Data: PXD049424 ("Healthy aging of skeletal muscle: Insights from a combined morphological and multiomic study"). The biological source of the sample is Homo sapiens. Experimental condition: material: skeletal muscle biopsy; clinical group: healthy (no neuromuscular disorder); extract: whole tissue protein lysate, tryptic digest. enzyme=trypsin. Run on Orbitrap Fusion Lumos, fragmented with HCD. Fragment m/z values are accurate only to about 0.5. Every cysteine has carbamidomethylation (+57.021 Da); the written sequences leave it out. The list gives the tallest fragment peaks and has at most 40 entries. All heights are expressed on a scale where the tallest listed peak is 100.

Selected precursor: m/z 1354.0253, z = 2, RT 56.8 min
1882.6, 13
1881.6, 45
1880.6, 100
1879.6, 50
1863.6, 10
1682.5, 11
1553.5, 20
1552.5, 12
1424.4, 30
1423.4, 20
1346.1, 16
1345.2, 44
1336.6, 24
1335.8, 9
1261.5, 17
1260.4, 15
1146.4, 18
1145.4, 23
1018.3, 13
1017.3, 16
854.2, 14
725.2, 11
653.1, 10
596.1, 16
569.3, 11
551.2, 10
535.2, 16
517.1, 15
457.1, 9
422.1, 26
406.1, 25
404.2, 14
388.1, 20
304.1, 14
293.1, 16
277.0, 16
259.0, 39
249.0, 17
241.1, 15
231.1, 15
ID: EFEEYEPTEEYDQ(deam)YEEYEER [good]
Calculated mass: 2706.0293 Da
Precursor mass error: +2.5 ppm
Explained intensity: 63%
Backbone bonds with an ion: 14 of 19
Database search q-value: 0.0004
Protein: Titin (TTN, Q8WZ42)
Protein positions: 10682-10701
Peak assignments:
a2+	249.0
b2-H2O+	259.0
b2+	277.0
y2+	304.1
b3-H2O+	388.1
b3+	406.1
b4-H2O+	517.1
b4+	535.2
y4+	596.1
y5+	725.2
y6+	854.2
y7+	1017.3
y7+ isotope	1018.3
y8+	1146.4
y9+	1261.5
precursor-H2O++	1345.2
y10+	1424.4
y11+	1553.5
y12+	1682.5
y14-NH3+	1863.6
y14+	1880.6
y14+ isotope	1881.6